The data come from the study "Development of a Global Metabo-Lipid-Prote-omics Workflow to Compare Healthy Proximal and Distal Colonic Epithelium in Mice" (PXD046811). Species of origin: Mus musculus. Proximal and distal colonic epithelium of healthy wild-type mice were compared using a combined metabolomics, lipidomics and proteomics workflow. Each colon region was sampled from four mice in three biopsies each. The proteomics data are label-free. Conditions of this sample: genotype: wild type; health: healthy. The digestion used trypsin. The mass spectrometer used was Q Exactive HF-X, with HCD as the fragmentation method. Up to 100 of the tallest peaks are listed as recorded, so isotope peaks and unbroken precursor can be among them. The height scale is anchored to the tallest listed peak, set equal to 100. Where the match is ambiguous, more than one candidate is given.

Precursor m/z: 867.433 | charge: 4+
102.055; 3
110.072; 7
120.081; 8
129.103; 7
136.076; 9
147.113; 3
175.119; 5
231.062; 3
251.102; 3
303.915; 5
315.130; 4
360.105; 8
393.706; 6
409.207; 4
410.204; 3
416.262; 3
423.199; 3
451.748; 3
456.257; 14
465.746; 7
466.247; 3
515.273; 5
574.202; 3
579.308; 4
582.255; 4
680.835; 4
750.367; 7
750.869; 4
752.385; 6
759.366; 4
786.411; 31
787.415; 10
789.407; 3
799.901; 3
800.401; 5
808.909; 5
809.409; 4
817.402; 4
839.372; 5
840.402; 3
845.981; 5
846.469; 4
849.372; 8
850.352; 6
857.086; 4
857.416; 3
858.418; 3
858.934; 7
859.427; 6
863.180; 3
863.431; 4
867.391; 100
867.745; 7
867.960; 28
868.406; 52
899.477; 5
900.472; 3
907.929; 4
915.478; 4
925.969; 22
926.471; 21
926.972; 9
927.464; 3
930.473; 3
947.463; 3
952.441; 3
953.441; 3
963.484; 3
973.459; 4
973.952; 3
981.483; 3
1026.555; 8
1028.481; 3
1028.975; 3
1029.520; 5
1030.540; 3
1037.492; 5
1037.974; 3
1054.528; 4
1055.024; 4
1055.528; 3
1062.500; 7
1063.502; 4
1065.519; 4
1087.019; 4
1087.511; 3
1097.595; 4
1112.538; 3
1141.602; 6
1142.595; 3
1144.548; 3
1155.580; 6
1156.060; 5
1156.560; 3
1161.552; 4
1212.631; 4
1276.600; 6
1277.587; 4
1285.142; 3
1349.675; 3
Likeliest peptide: YSFKGPHLVQSDGTVPFWAHAGNAIPSADQIR [probable]
Mods: none; Molecular formula: C158H232N44O45; Monoisotopic mass: 3465.7218 Da; Matched intensity: 38%; Bonds covered: 15 of 31; Protein match: Protein ERGIC-53 (Lman1, Q9D0F3); Residues: 58-89; Order not fixed by the main ion series: Y1-S2, F3-H7, S11-D12, G13-T14, P16-A19, G22-A24, P26-D29, Q30-I31
Peaks accounted for: imm H 110.072 | imm F 120.081 | imm Y 136.076 | y1 175.119 | b2 251.102 | int(ADQ) 315.130 | y7²⁺ 393.706 | b7²⁺ 409.207 | y3 416.262 | b8²⁺ 465.746 | b8²⁺ 13C 466.247 | b9²⁺ 515.273 | b10²⁺ 579.308 | b14-H2O²⁺ 750.367 | b14-H2O²⁺ 13C 750.869 | b20³⁺ 752.385 | b14²⁺ 759.366 | y7 786.411 | y7 13C 787.415 | a7 789.407 | b15-H2O²⁺ 799.901 | b15-NH3²⁺ 800.401 | b15²⁺ 808.909 | b15²⁺ 13C 809.409 | b7 817.402 | prec-NH3⁴⁺ 863.180 | prec-NH3⁴⁺ 13C 863.431 | y8 899.477 | y8 13C 900.472 | y17²⁺ 925.969 | y17²⁺ 13C 926.471 | y17²⁺ 13C2 926.972 | b8 930.473 | y20²⁺ 1054.528 | y20²⁺ 13C 1055.024 | y20²⁺ 13C2 1055.528 | y11 1141.602 | y22²⁺ 1155.580 | y12 1212.631 | y13 1349.675